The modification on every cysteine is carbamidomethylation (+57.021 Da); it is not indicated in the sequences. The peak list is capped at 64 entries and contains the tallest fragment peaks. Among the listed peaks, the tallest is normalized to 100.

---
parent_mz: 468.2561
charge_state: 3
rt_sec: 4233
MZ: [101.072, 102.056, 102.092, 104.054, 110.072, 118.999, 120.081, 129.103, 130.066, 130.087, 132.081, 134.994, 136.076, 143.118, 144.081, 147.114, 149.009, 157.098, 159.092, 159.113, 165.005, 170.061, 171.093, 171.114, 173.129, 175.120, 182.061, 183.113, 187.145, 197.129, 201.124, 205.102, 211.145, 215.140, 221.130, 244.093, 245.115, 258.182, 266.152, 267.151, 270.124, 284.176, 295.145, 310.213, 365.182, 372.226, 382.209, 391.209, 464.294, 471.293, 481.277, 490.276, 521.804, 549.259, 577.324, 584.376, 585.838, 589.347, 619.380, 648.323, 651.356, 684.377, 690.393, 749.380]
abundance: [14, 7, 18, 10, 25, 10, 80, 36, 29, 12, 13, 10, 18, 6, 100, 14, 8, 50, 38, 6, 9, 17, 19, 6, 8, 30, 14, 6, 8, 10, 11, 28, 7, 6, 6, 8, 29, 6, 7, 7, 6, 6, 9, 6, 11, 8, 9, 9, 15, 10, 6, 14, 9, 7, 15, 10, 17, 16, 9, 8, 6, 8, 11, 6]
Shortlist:
1. TMQDILEQIRR	90%
PTMs: none
Calculated monoisotopic mass: 1401.7398 Da
Precursor mass error: +4.7 ppm
Bonds covered: 5 of 10
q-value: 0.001
Neutral mass: 1401.746 Da
Residues whose order the peaks leave open: I5-R10
Assignments:
101.072,Imm-Q
102.056,Imm-E
104.054,Imm-M
175.120,y1
205.102,a2
464.294,y7++
521.804,y8++
577.324,y9-NH3++
585.838,y9++
651.356,y10++
684.377,y5-NH3

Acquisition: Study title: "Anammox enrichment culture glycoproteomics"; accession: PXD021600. Organisms in this study: Candidatus Kuenenia stuttgartensis and Candidatus Brocadia sapporoensis. Recorded for this sample: material: enrichment culture biomass. The enzyme used for digestion was trypsin. Spectra were recorded on Q Exactive using HCD fragmentation.